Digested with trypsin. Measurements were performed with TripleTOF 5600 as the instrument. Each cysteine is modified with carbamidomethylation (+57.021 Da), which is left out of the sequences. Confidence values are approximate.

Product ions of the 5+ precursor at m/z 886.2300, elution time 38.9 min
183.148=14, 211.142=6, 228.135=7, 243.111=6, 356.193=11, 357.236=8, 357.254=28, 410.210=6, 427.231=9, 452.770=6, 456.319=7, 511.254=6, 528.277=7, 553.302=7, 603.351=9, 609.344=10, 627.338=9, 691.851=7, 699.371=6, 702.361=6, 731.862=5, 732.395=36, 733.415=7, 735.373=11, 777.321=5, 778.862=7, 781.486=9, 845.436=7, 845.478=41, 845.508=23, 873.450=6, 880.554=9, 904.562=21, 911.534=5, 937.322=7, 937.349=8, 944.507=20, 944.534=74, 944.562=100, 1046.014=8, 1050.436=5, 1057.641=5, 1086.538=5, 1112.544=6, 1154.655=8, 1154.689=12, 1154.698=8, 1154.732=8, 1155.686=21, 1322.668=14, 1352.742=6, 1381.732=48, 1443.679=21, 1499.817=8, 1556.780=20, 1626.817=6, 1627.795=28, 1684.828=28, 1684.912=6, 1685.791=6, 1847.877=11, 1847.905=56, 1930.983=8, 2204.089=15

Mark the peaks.
228.135 b2; 243.111 int NQ; 356.193 b3; 357.254 y3; 410.210 b4-17; 427.231 b4; 456.319 y4; 511.254 b5-17; 528.277 b5; 603.351 y5; 609.344 b6-18; 627.338 b6; 732.395 y6; 735.373 y19^3; 781.486 y7-64; 845.478 y7; 880.554 y8-64; 944.562 y8; 1046.014 y18^2; 1057.641 y9; 1112.544 b20^2; 1154.689 y10; 1352.742 b13; 1499.817 b14; 1847.905 b17; 1930.983 y17; 2204.089 y19

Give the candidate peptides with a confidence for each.
LNQATVTSNRPGLFYGQCSEICGSNHSFM(+15.99)PIVLEM(+15.99)VPLK
Chance of being right: 0.99
Other contenders: none close

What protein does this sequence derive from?
Cytochrome c oxidase subunit 2 (Mtco2, P00405), residues 179 to 217 (other genes whose proteins hold it: 1).

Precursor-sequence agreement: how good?
Expected m/z 886.2316; deviation -1.9 ppm.